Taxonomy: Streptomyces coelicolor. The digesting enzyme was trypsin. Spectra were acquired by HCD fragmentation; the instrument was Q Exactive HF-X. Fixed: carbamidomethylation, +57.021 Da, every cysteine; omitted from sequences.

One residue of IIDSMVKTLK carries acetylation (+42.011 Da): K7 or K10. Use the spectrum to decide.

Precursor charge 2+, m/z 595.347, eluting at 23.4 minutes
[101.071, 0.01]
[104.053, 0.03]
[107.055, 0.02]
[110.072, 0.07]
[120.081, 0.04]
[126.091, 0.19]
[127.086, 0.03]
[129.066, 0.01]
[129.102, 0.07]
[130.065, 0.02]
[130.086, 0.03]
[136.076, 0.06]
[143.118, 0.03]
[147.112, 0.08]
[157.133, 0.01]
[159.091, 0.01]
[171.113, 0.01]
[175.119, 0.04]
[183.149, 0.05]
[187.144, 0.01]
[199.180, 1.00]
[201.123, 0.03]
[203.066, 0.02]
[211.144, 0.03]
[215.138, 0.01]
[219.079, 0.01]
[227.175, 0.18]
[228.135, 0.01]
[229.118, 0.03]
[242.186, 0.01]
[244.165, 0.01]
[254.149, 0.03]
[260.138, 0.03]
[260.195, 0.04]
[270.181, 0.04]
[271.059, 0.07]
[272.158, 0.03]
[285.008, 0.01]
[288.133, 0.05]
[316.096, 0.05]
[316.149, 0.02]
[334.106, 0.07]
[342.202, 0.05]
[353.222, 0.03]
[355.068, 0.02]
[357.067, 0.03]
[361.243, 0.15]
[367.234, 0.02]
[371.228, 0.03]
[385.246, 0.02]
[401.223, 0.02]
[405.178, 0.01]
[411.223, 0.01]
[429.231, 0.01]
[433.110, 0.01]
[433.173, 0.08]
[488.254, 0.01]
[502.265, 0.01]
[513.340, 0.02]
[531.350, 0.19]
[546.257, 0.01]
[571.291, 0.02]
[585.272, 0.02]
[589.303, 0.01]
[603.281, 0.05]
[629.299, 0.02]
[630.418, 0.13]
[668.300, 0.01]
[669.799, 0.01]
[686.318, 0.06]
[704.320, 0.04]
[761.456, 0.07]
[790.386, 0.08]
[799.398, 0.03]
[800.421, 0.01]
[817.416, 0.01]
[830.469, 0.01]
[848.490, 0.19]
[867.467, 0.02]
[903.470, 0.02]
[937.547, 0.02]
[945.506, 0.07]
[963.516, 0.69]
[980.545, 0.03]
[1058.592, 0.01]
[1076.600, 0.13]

Result: site K7, IIDSMVK[+42.0106]TLK. Take y1 at 147.112, y2 at 260.195 and y3 at 361.243: this evidence fits K7 and not K10.

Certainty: 99%
Fragment matches: 199.180 -> a2; 963.516 -> y8; 531.350 -> y4; 126.091 -> imm(K(ac)-NH3); 848.490 -> y7; 227.175 -> b2; 361.243 -> y3; 630.418 -> y5; 1076.600 -> y9; 147.112 -> y1; 433.173 -> internal DSMV; 129.102 -> y1-H2O; 761.456 -> y6; 334.106 -> internal DSM; 945.506 -> y8-H2O; 342.202 -> b3; 316.096 -> internal DSM-H2O; 270.181 -> internal VK[+42.0106]; 260.195 -> y2; 272.158 -> internal K[+42.0106]T; 143.118 -> imm(K(ac)); 130.086 -> y1-NH3; 371.228 -> internal VK[+42.0106]T; 229.118 -> internal ID; 104.053 -> imm(M); 201.123 -> internal ID-CO; 254.149 -> internal K[+42.0106]T-H2O; 367.234 -> internal K[+42.0106]TL-H2O; 203.066 -> internal DS; 513.340 -> y4-H2O; 316.149 -> internal IDS; 401.223 -> internal MVK[+42.0106]; 385.246 -> internal K[+42.0106]TL; 244.165 -> internal K[+42.0106]T-CO; 488.254 -> internal SMVK[+42.0106]; 411.223 -> b4-H2O; 1058.592 -> y9-H2O; 429.231 -> b4; 187.144 -> internal TL-CO; 215.138 -> internal TL; 219.079 -> internal SM; 502.265 -> internal MVK[+42.0106]T; 242.186 -> y2-H2O